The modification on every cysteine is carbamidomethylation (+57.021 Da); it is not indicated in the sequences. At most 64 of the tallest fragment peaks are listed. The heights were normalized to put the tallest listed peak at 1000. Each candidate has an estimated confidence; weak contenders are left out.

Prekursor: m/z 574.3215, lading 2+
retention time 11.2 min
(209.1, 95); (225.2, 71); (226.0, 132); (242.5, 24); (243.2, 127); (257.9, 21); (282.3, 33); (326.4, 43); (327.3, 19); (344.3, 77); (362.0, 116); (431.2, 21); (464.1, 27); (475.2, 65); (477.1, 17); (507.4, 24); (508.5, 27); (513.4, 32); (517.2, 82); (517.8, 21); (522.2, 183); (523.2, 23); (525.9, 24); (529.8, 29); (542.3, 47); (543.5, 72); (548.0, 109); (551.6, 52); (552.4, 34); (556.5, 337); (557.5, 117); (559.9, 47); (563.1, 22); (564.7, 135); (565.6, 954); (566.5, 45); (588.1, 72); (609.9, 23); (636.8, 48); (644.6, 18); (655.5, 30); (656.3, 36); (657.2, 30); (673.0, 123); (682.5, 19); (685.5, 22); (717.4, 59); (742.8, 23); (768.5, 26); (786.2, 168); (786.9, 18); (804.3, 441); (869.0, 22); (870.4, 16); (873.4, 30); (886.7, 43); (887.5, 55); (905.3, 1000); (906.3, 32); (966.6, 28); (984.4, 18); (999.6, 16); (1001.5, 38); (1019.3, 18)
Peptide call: NKTSEIISQK
Certainty: very strong, 99%
Precursor mass error: +3.5 ppm
Share of listed intensity explained: 61%
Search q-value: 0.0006
Taxon: Trichococcus patagoniensis
Neutral mass: 1146.628 Da
Peaks accounted for:
(209.1, 95) none; (225.2, 71) none; (226.0, 132) b2-NH3; (242.5, 24) none; (243.2, 127) b2; (257.9, 21) y2-NH3; (282.3, 33) none; (326.4, 43) none; (327.3, 19) none; (344.3, 77) none; (362.0, 116) y3; (431.2, 21) b4; (464.1, 27) none; (475.2, 65) y4; (477.1, 17) none; (507.4, 24) none; (508.5, 27) none; (513.4, 32) none; (517.2, 82) y9++; (517.8, 21) none; (522.2, 183) none; (523.2, 23) none; (525.9, 24) none; (529.8, 29) none; (542.3, 47) none; (543.5, 72) none; (548.0, 109) none; (551.6, 52) none; (552.4, 34) none; (556.5, 337) none; (557.5, 117) none; (559.9, 47) none; (563.1, 22) none; (564.7, 135) none; (565.6, 954) precursor-H2O++; (566.5, 45) none; (588.1, 72) y5; (609.9, 23) none; (636.8, 48) none; (644.6, 18) none; (655.5, 30) none; (656.3, 36) b6-NH3; (657.2, 30) none; (673.0, 123) b6; (682.5, 19) none; (685.5, 22) none; (717.4, 59) y6; (742.8, 23) none; (768.5, 26) none; (786.2, 168) b7; (786.9, 18) none; (804.3, 441) y7; (869.0, 22) none; (870.4, 16) none; (873.4, 30) b8; (886.7, 43) none; (887.5, 55) none; (905.3, 1000) y8; (906.3, 32) y8 iso1; (966.6, 28) none; (984.4, 18) none; (999.6, 16) none; (1001.5, 38) b9; (1019.3, 18) none

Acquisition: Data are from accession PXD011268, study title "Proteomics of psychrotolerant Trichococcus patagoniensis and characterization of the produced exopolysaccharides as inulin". Sample: Trichococcus patagoniensis. Conditions of this sample: strain: DSM 18806T; material: cells; treatment: growth at 30 °C; extract: French press lysate, in-gel tryptic digest; fraction: gel slice c. Digestion protease: trypsin. Fragmentation was carried out by CID, with LTQ Orbitrap as the instrument. Expect fragment mass errors of up to 0.5 m/z.